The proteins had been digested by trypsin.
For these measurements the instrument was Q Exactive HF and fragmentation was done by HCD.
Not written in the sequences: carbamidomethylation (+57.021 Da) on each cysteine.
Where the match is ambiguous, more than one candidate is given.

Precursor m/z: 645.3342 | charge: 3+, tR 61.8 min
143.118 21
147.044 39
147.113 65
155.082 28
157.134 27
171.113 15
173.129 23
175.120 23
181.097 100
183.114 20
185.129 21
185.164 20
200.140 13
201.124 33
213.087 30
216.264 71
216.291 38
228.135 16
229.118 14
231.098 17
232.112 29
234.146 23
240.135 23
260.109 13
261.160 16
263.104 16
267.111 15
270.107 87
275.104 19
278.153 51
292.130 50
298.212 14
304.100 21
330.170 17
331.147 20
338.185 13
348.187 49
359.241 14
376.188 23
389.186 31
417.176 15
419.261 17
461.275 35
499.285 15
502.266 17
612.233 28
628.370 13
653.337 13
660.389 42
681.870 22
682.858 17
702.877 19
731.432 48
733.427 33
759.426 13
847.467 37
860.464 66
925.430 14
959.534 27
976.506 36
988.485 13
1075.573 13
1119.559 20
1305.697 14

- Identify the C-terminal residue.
  It is lysine (K).

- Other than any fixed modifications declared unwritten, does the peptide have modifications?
  No, none to report.

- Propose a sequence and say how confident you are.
  GPDFLVTEVENGGSLGSKK
Probability: 99%

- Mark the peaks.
    147.113 y(1)
  155.082 b(2)
  270.107 b(3)
  376.188 int DFL
  417.176 b(4)
  419.261 y(4)
  461.275 int FLVT
  653.337 y(13)^2+
  702.877 y(14)^2+
  733.427 y(8)
  759.426 y(15)^2+
  847.467 y(9)
  976.506 y(10)
  1075.573 y(11)
Likely co-fragmented peptide: AVCVEAGMIALR, 2+, precursor 645.34. Ions: b(2) 171.113, y(1) 175.120, b(3) 331.147, y(3) 359.241, y(6) 660.389, y(8) 860.464, y(9) 959.534, y(10) 1119.559